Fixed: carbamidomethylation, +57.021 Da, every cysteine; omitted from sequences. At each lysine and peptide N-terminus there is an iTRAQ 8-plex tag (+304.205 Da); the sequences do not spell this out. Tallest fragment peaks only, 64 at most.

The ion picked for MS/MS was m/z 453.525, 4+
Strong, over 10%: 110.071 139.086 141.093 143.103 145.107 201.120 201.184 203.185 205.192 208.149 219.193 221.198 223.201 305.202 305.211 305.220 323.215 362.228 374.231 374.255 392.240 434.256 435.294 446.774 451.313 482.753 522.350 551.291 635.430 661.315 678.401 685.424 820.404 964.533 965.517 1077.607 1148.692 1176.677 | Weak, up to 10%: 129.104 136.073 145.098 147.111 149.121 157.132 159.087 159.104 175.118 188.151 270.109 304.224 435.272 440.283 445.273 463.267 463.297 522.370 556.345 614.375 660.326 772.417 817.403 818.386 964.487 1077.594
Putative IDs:
* SFRPGDIVLAK (90%)
Monoisotopic mass: 1810.0926 Da | Intensity explained: 33% | Bonds covered: 6 of 10 | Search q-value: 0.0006 | Protein's organism: Felis catus | Precursor neutral mass: 1810.071 Da | Residues whose order the peaks leave open: F2-D6
Identified fragments:
  451.313 y1
  522.350 y2
  635.430 y3
  392.240 b1
  964.533 b6
  482.753 b6(2+)
  1077.594 b7
  1176.677 b8
  678.401 b3-NH3
  305.211 whole tag

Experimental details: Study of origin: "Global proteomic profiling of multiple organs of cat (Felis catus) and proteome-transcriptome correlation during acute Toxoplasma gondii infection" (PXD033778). Sample: Felis catus. Proteolytic enzyme: trypsin. MS used: TripleTOF 5600.